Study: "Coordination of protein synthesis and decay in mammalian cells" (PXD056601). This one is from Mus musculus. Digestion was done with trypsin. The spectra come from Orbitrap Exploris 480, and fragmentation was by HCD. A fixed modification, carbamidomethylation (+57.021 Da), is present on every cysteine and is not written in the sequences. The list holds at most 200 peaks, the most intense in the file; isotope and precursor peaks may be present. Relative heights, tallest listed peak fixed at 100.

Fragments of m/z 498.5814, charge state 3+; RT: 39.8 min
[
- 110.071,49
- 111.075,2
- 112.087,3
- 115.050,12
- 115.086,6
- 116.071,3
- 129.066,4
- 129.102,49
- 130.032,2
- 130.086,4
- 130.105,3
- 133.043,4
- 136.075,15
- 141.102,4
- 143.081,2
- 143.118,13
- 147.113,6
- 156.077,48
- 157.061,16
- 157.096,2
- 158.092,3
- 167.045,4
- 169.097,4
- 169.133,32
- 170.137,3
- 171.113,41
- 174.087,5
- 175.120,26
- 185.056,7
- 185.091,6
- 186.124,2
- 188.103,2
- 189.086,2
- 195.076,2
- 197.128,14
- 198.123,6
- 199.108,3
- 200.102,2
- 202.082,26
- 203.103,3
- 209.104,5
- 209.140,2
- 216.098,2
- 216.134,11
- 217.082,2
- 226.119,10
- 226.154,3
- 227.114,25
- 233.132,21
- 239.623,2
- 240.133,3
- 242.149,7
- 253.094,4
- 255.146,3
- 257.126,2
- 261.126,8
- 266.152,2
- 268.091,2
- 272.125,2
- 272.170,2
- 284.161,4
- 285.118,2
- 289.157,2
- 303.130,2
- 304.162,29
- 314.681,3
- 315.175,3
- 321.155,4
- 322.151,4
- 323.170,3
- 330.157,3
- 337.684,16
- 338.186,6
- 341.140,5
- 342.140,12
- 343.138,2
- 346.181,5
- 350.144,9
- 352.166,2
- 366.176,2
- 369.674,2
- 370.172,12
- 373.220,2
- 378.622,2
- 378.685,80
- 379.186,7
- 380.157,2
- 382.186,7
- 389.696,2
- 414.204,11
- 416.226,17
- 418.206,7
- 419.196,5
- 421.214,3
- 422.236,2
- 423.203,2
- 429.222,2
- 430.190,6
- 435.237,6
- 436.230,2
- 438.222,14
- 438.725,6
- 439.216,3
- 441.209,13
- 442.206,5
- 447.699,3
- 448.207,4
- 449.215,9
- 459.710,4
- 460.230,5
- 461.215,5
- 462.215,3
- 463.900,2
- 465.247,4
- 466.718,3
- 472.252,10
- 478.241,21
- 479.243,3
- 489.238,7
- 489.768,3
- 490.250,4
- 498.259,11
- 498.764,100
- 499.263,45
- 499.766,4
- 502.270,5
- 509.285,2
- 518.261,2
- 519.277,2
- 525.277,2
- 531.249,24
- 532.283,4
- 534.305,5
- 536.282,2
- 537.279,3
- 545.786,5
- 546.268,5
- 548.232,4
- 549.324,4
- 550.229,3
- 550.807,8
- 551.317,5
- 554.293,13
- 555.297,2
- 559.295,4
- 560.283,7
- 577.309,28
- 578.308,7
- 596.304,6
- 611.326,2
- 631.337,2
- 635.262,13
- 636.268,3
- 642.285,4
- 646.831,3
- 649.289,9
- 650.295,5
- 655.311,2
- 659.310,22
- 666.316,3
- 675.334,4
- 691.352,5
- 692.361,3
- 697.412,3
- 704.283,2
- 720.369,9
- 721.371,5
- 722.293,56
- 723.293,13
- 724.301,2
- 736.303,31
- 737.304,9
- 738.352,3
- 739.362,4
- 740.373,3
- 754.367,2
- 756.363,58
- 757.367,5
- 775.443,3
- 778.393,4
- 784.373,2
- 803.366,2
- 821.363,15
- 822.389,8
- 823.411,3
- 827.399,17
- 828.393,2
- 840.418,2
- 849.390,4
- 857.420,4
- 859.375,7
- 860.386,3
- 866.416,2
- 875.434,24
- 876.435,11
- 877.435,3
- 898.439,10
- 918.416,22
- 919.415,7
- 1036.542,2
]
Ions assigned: y1 156.077; y2 227.114; y3 342.140; y4 441.209; y5 554.293; y6 691.352; y6++ 346.181; y7++ 389.696; y8 875.434; y8++ 438.222; y9++ 502.270; y10++ 545.786; y11++ 596.304; y12++ 646.831; b2 202.082; b3 303.130; y2-H2O 209.104; y4-H2O 423.203; y5-H2O 536.282; y8-H2O 857.420; b2-NH3 185.056; b3-H2O 285.118; b10-H2O++ 518.261; a2 174.087; PSH internal 322.151; PSHL internal 435.237; HLVD internal 465.247; PSHLV internal 534.305; imm. H 110.071; imm. H M+1 111.075; y8++ M+1 438.725; y5 M+1 555.297; y6 M+1 692.361; y8 M+1 876.435; y8 M+2 877.435
Match: SNTTSKPSHLVDAH, 0.99
PTMs: none
Precursor error: -3.1 ppm
Intensity explained: 19%
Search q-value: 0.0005
Taxon: Mus musculus
Cleavage: one end was not made by the enzyme